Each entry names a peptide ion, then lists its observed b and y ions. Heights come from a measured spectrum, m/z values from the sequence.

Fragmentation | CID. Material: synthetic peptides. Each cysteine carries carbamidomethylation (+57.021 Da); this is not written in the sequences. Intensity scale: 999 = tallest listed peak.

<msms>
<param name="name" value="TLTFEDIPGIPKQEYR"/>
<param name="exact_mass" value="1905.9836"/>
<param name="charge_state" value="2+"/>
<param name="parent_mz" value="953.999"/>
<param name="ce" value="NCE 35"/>
<mass_to_charge>338.182 467.225 592.298 595.283 600.840 707.325 723.378 785.412 796.409 820.431 846.933 903.475 917.461 933.515 974.483 990.537 1087.589 1200.674 1315.700 1444.743 1569.816 1591.812 1692.859 1732.879</mass_to_charge>
<I>20 20 10 20 20 100 20 20 40 500 70 20 40 30 30 40 999 200 60 20 40 10 10 10</I>
<ion>"y2" "y3" "b5" "y4" "y10(2+)" "b6" "y5" "b14(2+)" "y13(2+)" "y6" "y14(2+)" "y15(2+)" "b8" "y7" "b9" "y8" "y9" "y10" "y11" "y12" "b14" "y13" "y14" "b15"</ion>
</msms>

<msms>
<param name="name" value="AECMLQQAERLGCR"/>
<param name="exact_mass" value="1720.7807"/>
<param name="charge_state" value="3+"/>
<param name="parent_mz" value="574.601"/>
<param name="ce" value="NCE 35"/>
<mass_to_charge>201.087 331.182 361.118 392.171 395.703 431.222 492.158 495.251 505.255 559.280 605.242 609.274 615.822 665.816 681.342 694.326 733.301 761.358 825.879 861.436 932.396</mass_to_charge>
<I>60 20 60 50 40 50 30 90 20 200 50 60 180 40 330 30 30 999 10 10 10</I>
<ion>"b2" "y5(2+)" "b3" "y3" "y6(2+)" "y7(2+)" "b4" "y8(2+)" "y4" "y9(2+)" "b5" "b10(2+)" "y10(2+)" "b11(2+)" "y11(2+)" "b12(2+)" "b6" "y12(2+)" "y13(2+)" "y7" "b8"</ion>
</msms>

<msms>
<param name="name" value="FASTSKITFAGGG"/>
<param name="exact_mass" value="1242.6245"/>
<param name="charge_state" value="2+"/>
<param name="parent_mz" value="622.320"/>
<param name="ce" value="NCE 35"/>
<mass_to_charge>190.082 219.113 261.119 306.145 407.193 408.188 419.227 469.751 492.263 494.225 509.235 513.267 527.782 548.785 556.293 584.803 735.404 750.414 836.451 837.446 938.494 983.520 1025.526 1054.557 1096.563 1111.578</mass_to_charge>
<I>106 303 257 106 61 590 30 45 212 136 500 333 227 182 469 893 530 333 939 923 318 605 999 636 45 76</I>
<ion>"y3" "b2" "y4" "b3" "b4" "y5" "y9(2+)" "y10(2+)" "b9(2+)" "b5" "y6" "y11(2+)" "b10(2+)" "y12(2+)" "b11(2+)" "b12(2+)" "b7" "y8" "b8" "y9" "y10" "b9" "y11" "b10" "y12" "b11"</ion>
</msms>